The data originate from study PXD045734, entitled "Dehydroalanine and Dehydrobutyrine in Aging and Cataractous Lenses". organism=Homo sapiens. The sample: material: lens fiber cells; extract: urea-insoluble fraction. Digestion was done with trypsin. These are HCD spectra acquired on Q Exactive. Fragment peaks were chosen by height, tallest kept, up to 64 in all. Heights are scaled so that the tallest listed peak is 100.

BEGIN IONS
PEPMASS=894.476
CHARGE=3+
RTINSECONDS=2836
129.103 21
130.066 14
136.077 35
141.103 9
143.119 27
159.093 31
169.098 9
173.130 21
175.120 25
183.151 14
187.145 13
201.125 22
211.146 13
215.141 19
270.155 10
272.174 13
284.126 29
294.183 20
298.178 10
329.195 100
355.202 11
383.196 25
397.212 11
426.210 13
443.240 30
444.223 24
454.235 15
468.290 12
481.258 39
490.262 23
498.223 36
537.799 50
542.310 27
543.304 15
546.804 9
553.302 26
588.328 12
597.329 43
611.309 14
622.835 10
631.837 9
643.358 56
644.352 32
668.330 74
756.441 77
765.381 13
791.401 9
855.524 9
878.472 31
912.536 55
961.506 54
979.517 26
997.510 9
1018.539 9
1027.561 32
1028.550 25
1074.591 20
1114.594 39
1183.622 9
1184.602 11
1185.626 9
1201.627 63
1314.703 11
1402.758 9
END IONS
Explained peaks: y_1 +R 175.120, y_2 +P 272.174, y_3 +G 329.195, y_4 +N 443.240, y_5 +V 542.310, y_6 +T 643.358, y_7 +L 756.441, y_9 +GV 912.536, y_10 +D 1027.561, y_11 +S 1114.594, y_12 +S 1201.627, y_13 +L 1314.703, b_2 +IP 211.146, b_4 +AD(+57.02) 454.235, b_5 +V 553.302, b_6 +D 668.330, b_7 +P 765.381, b_8 +L 878.472, b_9 +T 979.517, y_4-NH3 426.210, y_12-H2O 1183.622, y_12-NH3 1184.602, b_9-H2O 961.506, b_10-H2O 1074.591, a_2 183.151, int. PA-CO 141.103, int. PA 169.098, int. SL-CO 173.130, int. LT-CO 187.145, int. SL 201.125, int. LT 215.141
Hits:
1) IPAD(+57.02)VDPLTITSSLSSDGVLTVNGPR	about even, 50%
2) (+57.02)-IPADVDPLTITSSLSSDGVLTVNGPR	less likely, 20%
The fragments leave the site open.
Neutral mass: 2680.406 Da